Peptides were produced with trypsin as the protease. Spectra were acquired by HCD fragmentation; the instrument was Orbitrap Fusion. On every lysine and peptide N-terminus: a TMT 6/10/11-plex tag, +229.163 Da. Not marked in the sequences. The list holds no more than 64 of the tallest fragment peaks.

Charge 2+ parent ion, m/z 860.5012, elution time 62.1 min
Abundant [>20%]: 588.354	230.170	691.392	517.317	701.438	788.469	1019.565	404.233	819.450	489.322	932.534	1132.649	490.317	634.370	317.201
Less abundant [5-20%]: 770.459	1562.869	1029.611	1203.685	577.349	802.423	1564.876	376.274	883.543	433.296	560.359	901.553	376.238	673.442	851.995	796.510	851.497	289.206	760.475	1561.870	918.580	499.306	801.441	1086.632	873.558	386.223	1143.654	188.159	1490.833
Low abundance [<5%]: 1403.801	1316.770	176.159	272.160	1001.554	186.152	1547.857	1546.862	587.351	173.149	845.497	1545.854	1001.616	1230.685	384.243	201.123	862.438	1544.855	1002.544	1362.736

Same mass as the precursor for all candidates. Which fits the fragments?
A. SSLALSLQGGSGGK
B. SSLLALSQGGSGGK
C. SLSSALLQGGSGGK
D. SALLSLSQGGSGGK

Result: A, SSLALSLQGGSGGK. Number of matched b and y ions: 24 for A, 20 for B, 18 for C and 16 for D.

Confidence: confident, 99%
Assignments:
- 201.123: int(SL)
- 230.170: tag ion
- 272.160: int(SLA)
- 289.206: a1
- 317.201: b1
- 376.238: a2
- 376.274: y1
- 386.223: b2-H2O
- 404.233: b2
- 433.296: y2
- 489.322: a3
- 490.317: y3
- 499.306: b3-H2O
- 517.317: b3
- 560.359: a4
- 577.349: y4
- 588.354: b4
- 634.370: y5
- 673.442: a5
- 691.392: y6
- 701.438: b5
- 760.475: a6
- 770.459: b6-H2O
- 788.469: b6
- 801.441: y7-H2O
- 802.423: y7-NH3
- 819.450: y7
- 851.497: parent-H2O++
- 851.995: parent-NH3++
- 873.558: a7
- 883.543: b7-H2O
- 901.553: b7
- 932.534: y8
- 1001.554: y9-H2O
- 1001.616: a8
- 1002.544: y9-NH3
- 1019.565: y9
- 1029.611: b8
- 1086.632: b9
- 1132.649: y10
- 1143.654: b10
- 1203.685: y11
- 1230.685: b11
- 1316.770: y12
- 1403.801: y13